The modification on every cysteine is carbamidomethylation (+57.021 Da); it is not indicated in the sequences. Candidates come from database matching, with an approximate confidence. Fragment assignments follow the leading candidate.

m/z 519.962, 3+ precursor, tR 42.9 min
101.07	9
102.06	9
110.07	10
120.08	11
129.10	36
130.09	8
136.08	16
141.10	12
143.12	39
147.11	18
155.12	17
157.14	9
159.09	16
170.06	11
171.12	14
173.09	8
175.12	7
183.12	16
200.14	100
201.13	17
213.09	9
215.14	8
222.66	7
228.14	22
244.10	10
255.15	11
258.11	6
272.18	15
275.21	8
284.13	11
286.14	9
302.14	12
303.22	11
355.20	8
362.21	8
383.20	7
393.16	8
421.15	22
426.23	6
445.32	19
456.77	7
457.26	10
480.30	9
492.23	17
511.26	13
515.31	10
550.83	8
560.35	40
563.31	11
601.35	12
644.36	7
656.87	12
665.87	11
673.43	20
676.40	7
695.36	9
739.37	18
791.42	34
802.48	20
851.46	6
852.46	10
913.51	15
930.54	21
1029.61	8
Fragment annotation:
- 200.14: a_2
- 560.35: y_5
- 143.12: internal AV-CO
- 129.10: y_1-H2O
- 228.14: b_2
- 930.54: y_8
- 802.48: y_7
- 673.43: y_6
- 445.32: y_4
- 739.37: b_7-NH3
- 147.11: y_1
- 913.51: y_8-NH3
- 171.12: internal AV
- 511.26: b_5-H2O
- 302.14: internal ETA
- 601.35: y_11++
- 656.87: y_12-H2O++
- 284.13: internal ETA-H2O
- 665.87: y_12++
- 457.26: y_8-NH3++
- 515.31: y_9++
- 286.14: internal LN[Deamidated]G
- 102.06: immonium E
- 101.07: immonium Q
- 1029.61: y_9
- 275.21: y_2
- 550.83: y_10++
- 130.09: y_1-NH3
- 173.09: internal TA
- 456.77: y_8-H2O++
- 258.11: internal QE
ID: NIETAVQELN[Deamidated]GLKK (prob. 99%)
PTMs: deamidation on N10
Formula: C67H116N18O24
Calculated mass: 1556.8410 Da
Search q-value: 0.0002
From protein: Copper chaperone CopZ (copZ, A0A2R7ZU22)
Taxon: Carnobacterium divergens
Order taken from the database: N1-I2, G11-L12

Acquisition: Conditions of this sample: material: bacterial cells; medium: meat simulation medium; time: exponential growth phase. The sample was digested using trypsin. Precursors were fragmented using HCD; instrument: Q Exactive HF-X.